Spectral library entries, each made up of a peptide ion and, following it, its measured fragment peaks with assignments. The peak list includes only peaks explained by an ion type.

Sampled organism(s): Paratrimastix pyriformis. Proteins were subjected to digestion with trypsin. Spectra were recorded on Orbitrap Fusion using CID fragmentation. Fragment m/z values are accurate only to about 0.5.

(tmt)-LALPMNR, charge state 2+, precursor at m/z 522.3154
1. {157.14, 21} [y1-H2O]
2. {175.18, 173} [y1]
3. {272.15, 115} [y2-NH3]
4. {289.20, 30} [y2]
5. {315.30, 195} [a1]
6. {343.31, 487} [b1]
7. {386.31, 65} [a2]
8. {403.17, 24} [y3-NH3]
9. {414.32, 923} [b2]
10. {415.15, 20} [b2 isotope]
11. {499.38, 204} [a3]
12. {500.23, 293} [y4-NH3]
13. {501.32, 65} [y4-NH3 isotope]
14. {513.70, 999} [precursor-H2O^2]
15. {517.20, 374} [y4]
16. {527.38, 484} [b3]
17. {528.22, 31} [b3 isotope]
18. {613.38, 27} [y5-NH3]
19. {624.33, 37} [b4]
20. {630.30, 231} [y5]
21. {701.36, 730} [y6]
22. {702.35, 53} [y6 isotope]
23. {755.43, 401} [b5]
24. {841.54, 41} [a6]
25. {869.59, 345} [b6]
Confidence: 99%